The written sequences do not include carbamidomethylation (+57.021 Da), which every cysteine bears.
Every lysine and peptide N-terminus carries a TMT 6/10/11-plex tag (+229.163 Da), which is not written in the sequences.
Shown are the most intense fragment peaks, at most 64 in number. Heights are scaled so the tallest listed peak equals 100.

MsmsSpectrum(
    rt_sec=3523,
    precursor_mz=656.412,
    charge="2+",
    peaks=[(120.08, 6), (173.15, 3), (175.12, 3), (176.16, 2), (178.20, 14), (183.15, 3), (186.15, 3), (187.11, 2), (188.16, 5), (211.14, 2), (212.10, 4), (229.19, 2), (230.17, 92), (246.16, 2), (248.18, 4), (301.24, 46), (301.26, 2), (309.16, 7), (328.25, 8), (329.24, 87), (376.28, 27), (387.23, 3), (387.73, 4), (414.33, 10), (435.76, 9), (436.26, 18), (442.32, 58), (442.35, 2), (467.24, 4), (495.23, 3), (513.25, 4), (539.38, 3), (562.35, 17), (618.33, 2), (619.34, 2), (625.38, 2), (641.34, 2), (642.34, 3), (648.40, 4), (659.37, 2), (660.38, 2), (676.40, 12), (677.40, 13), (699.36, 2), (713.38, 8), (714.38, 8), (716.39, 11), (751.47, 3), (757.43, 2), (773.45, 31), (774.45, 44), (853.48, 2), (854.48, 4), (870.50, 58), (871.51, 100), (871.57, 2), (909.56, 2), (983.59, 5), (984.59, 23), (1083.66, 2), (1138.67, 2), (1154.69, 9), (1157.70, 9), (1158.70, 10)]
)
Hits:
1. VLPPNWK: firm, 99%
Modifications: only the fixed ones; Chemical formula: C58[13C]8H104N12[15N]2O13; Explained intensity: 57%; Bond coverage: 6 of 6; Measured neutral mass: 1310.809 Da; Residues the ladder does not order: none
Peak assignments:
  376.28 y_1
  562.35 y_2
  676.40 y_3
  773.45 y_4
  387.23 y_4^2
  870.50 y_5
  435.76 y_5^2
  983.59 y_6
  329.24 b_1
  442.32 b_2
  539.38 b_3
  659.37 y_3-NH3
  853.48 y_5-NH3
  301.24 a_1
  414.33 a_2
  183.15 int. LP-CO
  211.14 int. LP
  212.10 int. PN
  309.16 int. PPN
  495.23 int. PPNW
  230.17 whole tag

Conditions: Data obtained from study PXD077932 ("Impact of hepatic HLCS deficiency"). Sample: Mus musculus. Sample details: run type: fraction series; material: liver; genotype: Hlcs floxed; time: 24 h fasted; tmt mix: eGFP-injected control and iCre-injected Hlcs liver knockout; fraction: 12. Peptides were generated by digestion with trypsin. Data were collected with HCD fragmentation on Orbitrap Fusion Lumos.